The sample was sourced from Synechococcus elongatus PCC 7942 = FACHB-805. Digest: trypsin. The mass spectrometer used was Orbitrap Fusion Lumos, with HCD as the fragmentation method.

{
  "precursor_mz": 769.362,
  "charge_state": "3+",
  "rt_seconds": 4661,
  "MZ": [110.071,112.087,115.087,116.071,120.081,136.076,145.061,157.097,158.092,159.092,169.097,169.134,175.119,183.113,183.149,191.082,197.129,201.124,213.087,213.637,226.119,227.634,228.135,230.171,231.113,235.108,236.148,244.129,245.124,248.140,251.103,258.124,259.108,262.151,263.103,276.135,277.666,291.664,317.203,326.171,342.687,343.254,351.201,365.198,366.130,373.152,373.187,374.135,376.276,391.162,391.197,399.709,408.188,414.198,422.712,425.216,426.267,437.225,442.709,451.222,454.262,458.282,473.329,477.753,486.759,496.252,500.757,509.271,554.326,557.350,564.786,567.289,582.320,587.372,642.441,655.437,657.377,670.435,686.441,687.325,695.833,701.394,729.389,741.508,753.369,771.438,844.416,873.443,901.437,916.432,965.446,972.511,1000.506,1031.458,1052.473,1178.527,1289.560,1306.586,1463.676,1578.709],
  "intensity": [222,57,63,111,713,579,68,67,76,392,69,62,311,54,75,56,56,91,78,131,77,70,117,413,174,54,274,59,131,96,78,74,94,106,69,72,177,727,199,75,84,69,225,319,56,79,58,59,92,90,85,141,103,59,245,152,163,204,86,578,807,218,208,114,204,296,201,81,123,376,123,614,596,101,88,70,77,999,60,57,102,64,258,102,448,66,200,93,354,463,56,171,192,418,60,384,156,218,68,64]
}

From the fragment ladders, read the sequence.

Precursor neutral mass is 2305.064 Da (m/z 769.362, charge state 3+).

y series read C-terminus first; origin at water plus a proton (19.018):
y1 175.119: +156.101 = R
y2 262.151: +87.032 = S
y3 425.216: +163.065 = Y
y4 496.252: +71.036 = A
y5 567.289: +71.037 = A
y6 753.369: +186.080 = W
y7 916.432: +163.063 = Y
y8 1031.458: +115.026 = D
y9 1178.527: +147.069 = F
y10 1306.586: +128.059 = Q
Final y -> MH+: 999.49 = a gap, not read here

The b ladder begins at 1.007 (a proton) and is read from the N-terminus:
b1 317.203: +316.196 = S with the terminal +229.16
b2 454.262: +137.059 = H
b3 582.320: +128.058 = Q
b4 729.389: +147.069 = F
b5 844.416: +115.027 = perhaps D
b6 901.437: +57.021 = G
b7 1000.506: +99.069 = V

So far the sequence reads (tmt)-SHQF<115.027>GVQFDYWAAYSR, with masses in place of the unread parts.

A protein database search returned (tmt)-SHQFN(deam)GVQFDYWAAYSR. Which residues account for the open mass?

N(deam) weighs 115.027, for the gap of 115.027.
Calculated mass 2305.076 Da; observed 2305.064 Da.

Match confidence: high, 99%
Assignments: 110.071 = immonium H, 112.087 = immonium R-17, 120.081 = immonium F, 136.076 = immonium Y, 157.097 = internal-GV, 158.092 = y(1)-17, 159.092 = immonium W, 175.119 = y(1), 227.634 = b(2)^2+, 228.135 = internal-VQ, 230.171 = whole tag, 235.108 = internal-AY, 245.124 = y(2)-17, 248.140 = internal-QF-28, 251.103 = internal-YS, 258.124 = internal-WA, 262.151 = y(2), 263.103 = internal-FN(deam), 276.135 = internal-QF, 291.664 = b(3)^2+, 317.203 = b(1), 365.198 = b(4)^2+, 391.162 = internal-QFN(deam), 408.188 = y(3)-17, 414.198 = b(5)-17^2+, 422.712 = b(5)^2+, 425.216 = y(3), 426.267 = a(2), 442.709 = b(6)-17^2+, 451.222 = b(6)^2+, 454.262 = b(2), 496.252 = y(4), 500.757 = b(7)^2+, 554.326 = a(3), 564.786 = b(8)^2+, 567.289 = y(5), 582.320 = b(3), 687.325 = b(10)-17^2+, 695.833 = b(10)^2+, 701.394 = a(4), 729.389 = b(4), 753.369 = y(6), 844.416 = b(5), 873.443 = a(6), 901.437 = b(6), 916.432 = y(7), 972.511 = a(7), 1000.506 = b(7), 1031.458 = y(8), 1178.527 = y(9), 1289.560 = y(10)-17, 1306.586 = y(10)